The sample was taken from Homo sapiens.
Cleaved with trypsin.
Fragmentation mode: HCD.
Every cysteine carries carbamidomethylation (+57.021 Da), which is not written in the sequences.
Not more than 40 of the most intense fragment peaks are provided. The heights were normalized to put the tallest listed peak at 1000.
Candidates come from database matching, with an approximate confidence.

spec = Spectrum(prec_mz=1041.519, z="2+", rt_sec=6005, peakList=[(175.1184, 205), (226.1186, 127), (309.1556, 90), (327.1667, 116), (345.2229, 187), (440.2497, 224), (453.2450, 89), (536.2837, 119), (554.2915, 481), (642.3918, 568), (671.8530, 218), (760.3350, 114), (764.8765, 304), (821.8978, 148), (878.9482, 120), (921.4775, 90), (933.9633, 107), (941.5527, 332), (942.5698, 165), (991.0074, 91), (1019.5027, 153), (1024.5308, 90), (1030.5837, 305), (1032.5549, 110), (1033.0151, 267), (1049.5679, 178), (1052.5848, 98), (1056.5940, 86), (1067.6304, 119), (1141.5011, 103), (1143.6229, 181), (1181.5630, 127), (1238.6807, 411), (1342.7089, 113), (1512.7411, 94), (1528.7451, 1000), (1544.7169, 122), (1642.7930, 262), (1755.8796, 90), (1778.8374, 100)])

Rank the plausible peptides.
1) TPQLNPCQSDGNKPTVGIR (prob. 99%)

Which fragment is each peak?
175.1184 = y1, 226.1186 = int(PQ), 309.1556 = b3-H2O, 327.1667 = b3, 345.2229 = y3, 440.2497 = b4, 453.2450 = int(PQLN), 536.2837 = b5-H2O, 554.2915 = b5, 642.3918 = y6, 764.8765 = y14++, 821.8978 = y15++, 933.9633 = y17-NH3++, 941.5527 = y9, 991.0074 = y18++, 1033.0151 = prec-NH3++, 1056.5940 = y10, 1141.5011 = b10, 1143.6229 = y11, 1528.7451 = y14, 1642.7930 = y15, 1755.8796 = y16

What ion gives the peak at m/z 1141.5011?
The annotation at m/z 1141.5011 is b10, which stands for the first 10 residues (TPQLNPCQSD), charge 1+.